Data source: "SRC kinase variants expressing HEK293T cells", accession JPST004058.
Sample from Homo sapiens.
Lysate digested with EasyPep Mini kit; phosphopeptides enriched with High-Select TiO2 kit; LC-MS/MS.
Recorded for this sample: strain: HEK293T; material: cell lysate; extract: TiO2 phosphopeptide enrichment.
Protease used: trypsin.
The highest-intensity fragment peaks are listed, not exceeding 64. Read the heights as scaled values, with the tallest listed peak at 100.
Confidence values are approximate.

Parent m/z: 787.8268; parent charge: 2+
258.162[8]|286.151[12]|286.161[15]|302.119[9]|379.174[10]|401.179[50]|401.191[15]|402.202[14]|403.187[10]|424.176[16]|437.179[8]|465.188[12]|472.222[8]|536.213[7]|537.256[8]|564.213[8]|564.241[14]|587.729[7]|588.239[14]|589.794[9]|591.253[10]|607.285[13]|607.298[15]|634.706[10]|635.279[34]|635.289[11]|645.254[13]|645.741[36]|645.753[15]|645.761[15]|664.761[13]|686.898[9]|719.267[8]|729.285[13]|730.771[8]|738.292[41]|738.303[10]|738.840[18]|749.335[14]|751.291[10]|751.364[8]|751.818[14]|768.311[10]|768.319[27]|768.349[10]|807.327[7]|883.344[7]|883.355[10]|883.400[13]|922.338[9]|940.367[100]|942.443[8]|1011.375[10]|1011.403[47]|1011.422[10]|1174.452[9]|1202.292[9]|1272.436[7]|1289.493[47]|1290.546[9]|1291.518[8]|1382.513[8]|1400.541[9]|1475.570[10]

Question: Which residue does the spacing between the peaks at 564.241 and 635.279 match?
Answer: Measured gap 71.038 versus residue mass 71.037: a match to alanine (A).

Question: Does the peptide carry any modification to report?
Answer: Yes. Reportable: phosphorylation on Y9.

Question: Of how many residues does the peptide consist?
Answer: The peptide is 12 residues long.

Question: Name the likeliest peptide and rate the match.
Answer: {"VWDYAGDNY[Phospho]VHR": 0.99}

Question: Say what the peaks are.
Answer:
258.162 a2
286.151 b2
401.179 b3
536.213 internal WDYA
564.241 b4
587.729 y9 2+
607.285 a5
635.279 b5
645.254 y10 2+
645.753 y10 2+ M+1
645.761 y10 2+ M+1
729.285 y11-H2O 2+
738.292 y11 2+
738.840 prec-H3PO4 2+
751.291 y5-NH3
768.319 y5
807.327 b7
883.344 y6
940.367 y7
1011.403 y8
1174.452 y9
1289.493 y10
1382.513 b11-H2O
1400.541 b11
1475.570 y11

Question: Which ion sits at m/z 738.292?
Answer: Ion y11 2+ is the peak at m/z 738.292: the last 11 residues (WDYAGDNYVHR), charge 2+.

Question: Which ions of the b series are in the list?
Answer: b2, b3, b4, b5, b7 and b11.

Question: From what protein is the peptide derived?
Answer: BRCA1-associated protein (BRAP, Q7Z569), residues 365 to 376.